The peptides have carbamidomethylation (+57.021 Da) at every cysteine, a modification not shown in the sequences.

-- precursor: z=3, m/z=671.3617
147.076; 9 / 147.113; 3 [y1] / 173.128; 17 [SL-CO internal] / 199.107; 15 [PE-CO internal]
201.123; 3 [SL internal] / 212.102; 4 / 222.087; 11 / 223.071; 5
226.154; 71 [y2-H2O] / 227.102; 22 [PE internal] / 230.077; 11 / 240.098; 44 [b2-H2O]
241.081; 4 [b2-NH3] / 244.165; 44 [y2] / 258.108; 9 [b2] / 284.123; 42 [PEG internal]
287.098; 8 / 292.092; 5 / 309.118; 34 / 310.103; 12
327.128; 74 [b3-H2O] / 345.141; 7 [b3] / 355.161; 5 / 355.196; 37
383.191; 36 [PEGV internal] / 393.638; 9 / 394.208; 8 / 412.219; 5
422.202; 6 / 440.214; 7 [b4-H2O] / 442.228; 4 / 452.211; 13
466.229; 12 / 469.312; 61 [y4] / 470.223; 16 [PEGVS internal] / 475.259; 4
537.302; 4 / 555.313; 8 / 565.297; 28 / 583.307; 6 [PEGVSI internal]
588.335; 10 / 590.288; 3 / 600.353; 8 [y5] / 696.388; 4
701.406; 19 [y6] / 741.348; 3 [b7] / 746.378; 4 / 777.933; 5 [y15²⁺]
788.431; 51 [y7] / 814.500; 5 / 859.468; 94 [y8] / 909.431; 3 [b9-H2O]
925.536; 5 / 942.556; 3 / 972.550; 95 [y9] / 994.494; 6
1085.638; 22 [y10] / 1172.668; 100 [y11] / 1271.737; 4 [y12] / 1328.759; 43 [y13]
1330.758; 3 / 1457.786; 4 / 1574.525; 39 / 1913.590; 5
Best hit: EQSLPEGVSIIASTMPKPK
Estimated probability: 99%
PTMs: none; Elemental formula: C88H150N22O29S; Share of listed intensity explained: 74%; Protein match: Antigen Sm21.7 (SM21.7, P32070); Residues: 88-106; Taxon: Schistosoma mansoni; Observed mass: 2011.063 Da; Order not shown by the fragments: E1-Q2, P5-E6, P16-K17

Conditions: Organism(s): Schistosoma mansoni. Conditions of this sample: material: esophageal fragment of adult worm; time: adult, 45 days after mouse infection. Proteins were cut into peptides with trypsin. Analysis was carried out on Q Exactive HF.